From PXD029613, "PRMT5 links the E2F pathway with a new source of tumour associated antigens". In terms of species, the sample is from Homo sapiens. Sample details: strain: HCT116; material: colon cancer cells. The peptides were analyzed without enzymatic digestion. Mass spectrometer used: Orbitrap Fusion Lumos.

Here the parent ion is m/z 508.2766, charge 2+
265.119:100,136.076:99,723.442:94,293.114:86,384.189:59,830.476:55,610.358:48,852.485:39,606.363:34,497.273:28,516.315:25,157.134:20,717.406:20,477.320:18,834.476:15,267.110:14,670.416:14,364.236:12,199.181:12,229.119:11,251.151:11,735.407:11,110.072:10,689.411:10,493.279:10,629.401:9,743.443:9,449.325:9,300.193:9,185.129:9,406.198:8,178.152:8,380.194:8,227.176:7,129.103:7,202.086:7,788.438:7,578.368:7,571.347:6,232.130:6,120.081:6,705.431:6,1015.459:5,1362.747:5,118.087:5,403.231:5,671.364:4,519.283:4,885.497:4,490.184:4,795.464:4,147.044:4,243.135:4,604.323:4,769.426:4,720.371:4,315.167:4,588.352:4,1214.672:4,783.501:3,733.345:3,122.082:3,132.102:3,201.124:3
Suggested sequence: YEILLHEV (95%)
Modifications: none | Theoretical neutral mass: 1014.5386 Da | Share of listed intensity explained: 66% | Bond coverage: 7 of 7 | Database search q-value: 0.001 | Species: Homo sapiens | Observed mass: 1014.539 Da
Ions assigned: 110.072 is imm(H) | 118.087 is y1 | 136.076 is imm(Y) | 199.181 is IL-CO internal | 227.176 is IL internal | 229.119 is y2-H2O | 243.135 is EI internal | 251.151 is LH internal | 265.119 is a2 | 267.110 is HE internal | 293.114 is b2 | 364.236 is LLH internal | 380.194 is LHE internal | 384.189 is y3 | 406.198 is b3 | 477.320 is ILLH internal | 493.279 is LLHE internal | 497.273 is y4 | 519.283 is b4 | 610.358 is y5 | 705.431 is y6-H2O | 723.442 is y6 | 769.426 is b6 | 834.476 is y7-H2O | 852.485 is y7